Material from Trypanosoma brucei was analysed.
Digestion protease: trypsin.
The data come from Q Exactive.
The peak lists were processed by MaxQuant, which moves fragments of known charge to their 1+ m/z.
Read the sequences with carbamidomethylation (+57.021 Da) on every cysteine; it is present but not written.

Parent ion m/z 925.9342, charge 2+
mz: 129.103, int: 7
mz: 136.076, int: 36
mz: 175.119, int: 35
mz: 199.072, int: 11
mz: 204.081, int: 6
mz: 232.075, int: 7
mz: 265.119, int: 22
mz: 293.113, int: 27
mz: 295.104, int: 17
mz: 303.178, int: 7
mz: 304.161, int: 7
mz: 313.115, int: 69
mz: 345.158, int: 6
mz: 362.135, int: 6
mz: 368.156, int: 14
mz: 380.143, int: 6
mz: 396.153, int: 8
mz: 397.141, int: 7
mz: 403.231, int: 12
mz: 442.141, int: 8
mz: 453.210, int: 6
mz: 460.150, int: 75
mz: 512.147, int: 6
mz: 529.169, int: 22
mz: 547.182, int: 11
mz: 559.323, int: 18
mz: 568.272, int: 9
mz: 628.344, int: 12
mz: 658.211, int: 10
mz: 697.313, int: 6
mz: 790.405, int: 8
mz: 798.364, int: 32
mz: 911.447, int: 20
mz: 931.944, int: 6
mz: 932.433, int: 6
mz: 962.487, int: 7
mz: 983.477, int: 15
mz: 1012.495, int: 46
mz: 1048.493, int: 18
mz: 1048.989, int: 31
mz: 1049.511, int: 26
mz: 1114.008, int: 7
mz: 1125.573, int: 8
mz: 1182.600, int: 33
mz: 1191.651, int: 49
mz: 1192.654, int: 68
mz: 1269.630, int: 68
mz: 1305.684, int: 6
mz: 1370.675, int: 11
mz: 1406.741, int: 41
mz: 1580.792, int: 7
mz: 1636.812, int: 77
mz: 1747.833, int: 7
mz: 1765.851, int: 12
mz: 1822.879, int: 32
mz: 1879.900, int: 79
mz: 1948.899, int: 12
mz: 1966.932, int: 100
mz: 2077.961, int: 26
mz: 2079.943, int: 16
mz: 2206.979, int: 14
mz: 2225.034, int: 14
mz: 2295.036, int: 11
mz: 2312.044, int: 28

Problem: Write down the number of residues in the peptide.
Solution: The peptide has 16 residues.

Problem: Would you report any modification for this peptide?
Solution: None to report.

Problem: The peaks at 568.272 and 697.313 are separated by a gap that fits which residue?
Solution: The distance between the peaks is 129.041, which fits the residue mass of glutamate (E), 129.043.

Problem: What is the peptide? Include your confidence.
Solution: YESTTSGLTITEYTER, 99%

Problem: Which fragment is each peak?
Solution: {"175.119": "y1", "304.161": "y2", "568.272": "y4", "697.313": "y5", "798.364": "y6", "911.447": "y7", "1012.495": "y8", "1125.573": "y9", "1182.600": "y10", "1269.630": "y11", "1370.675": "y12", "293.113": "b2", "380.143": "b3", "362.135": "b3-H2O", "265.119": "a2", "136.076": "imm(Y)"}

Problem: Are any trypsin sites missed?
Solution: Zero missed sites.

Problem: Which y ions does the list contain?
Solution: y1, y2, y4, y5, y6, y7, y8, y9, y10, y11 and y12.

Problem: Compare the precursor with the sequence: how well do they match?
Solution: Using the theoretical m/z of 925.9364, one obtains an error of -2.3 ppm.

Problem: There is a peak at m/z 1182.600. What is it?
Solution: m/z 1182.600 is labelled y10, which refers to the last 10 residues (GLTITEYTER), charge 1+.